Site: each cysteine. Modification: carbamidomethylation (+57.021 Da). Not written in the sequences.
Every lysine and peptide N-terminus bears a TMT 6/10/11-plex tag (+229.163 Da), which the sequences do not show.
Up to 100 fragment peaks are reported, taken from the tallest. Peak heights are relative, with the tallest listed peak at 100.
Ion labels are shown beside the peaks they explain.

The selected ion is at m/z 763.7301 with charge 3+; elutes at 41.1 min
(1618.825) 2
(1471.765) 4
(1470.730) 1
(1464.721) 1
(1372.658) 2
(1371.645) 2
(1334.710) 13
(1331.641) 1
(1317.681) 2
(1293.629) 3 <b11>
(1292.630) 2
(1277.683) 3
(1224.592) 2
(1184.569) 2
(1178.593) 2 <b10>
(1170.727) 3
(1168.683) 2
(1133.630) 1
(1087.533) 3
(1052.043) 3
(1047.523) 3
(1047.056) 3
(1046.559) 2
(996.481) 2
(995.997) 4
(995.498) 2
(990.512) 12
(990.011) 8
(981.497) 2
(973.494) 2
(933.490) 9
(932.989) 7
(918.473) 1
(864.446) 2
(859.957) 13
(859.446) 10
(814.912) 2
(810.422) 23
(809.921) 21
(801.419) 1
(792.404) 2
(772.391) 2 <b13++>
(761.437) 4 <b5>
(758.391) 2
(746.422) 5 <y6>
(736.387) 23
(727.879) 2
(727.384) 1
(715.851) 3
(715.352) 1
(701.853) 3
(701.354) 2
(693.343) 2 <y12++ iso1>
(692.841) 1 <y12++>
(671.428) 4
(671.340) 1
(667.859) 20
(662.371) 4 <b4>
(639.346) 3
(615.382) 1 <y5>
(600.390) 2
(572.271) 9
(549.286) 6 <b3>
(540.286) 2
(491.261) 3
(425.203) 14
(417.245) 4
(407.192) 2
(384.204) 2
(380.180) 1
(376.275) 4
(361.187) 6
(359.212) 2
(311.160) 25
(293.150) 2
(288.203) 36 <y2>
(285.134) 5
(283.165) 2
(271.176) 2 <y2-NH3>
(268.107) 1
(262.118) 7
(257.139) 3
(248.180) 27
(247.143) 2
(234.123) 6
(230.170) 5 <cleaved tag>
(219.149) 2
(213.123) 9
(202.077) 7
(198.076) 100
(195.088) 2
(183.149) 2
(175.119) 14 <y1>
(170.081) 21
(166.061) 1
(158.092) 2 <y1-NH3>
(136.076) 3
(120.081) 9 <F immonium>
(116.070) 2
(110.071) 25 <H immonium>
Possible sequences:
- GFDIVSGGTDN[Deamidated]HLMLVDLR | likely, 75%
- none of these | unlikely, 25%

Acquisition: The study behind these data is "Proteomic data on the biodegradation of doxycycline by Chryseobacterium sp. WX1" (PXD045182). The sample was obtained from Chryseobacterium sp. P567. Sample details: strain: WX1; material: cells; time: 24 h; medium: doxycycline degradation medium. Proteins were digested with trypsin. Spectra were acquired by HCD fragmentation; the instrument was Orbitrap Exploris 480.